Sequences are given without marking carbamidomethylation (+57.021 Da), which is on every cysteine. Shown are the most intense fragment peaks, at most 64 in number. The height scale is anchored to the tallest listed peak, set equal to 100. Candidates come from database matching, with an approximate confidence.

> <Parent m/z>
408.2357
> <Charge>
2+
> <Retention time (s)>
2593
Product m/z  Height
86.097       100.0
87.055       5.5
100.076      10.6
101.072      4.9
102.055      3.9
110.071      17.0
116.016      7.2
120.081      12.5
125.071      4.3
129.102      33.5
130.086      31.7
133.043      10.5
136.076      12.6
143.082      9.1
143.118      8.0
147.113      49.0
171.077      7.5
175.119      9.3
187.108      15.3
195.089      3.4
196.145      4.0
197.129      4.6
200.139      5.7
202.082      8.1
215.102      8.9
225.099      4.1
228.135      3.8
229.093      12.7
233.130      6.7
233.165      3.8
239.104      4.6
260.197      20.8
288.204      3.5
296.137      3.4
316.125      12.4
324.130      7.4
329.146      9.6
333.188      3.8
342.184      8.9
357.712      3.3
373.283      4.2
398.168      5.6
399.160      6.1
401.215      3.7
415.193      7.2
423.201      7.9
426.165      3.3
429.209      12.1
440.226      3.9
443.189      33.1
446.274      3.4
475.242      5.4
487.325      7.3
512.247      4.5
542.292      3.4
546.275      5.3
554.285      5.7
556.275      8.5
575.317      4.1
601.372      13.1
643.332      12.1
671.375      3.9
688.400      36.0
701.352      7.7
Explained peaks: 147.113 -> y1, 260.197 -> y2, 373.283 -> y3, 487.325 -> y4, 329.146 -> b3, 443.189 -> b4, 556.275 -> b5, 129.102 -> y1-H2O, 130.086 -> y1-NH3, 426.165 -> b4-NH3, 415.193 -> a4, 86.097 -> Imm-L/I, 87.055 -> Imm-N
Peptide candidates: {"VNDNILK": "70%", "VDNNILK": "20%"}
The peaks leave doubt about the order of one residue pair.
Measured neutral mass: 814.457 Da

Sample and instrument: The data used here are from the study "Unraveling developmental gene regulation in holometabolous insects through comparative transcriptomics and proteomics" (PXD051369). This one is from Bombyx mori. Experimental condition: material: whole animal; time: egg, freshly laid (white); stage: egg. Proteins were subjected to digestion with trypsin. The peptide ions were fragmented by HCD; the mass spectrometer was Orbitrap Exploris 480.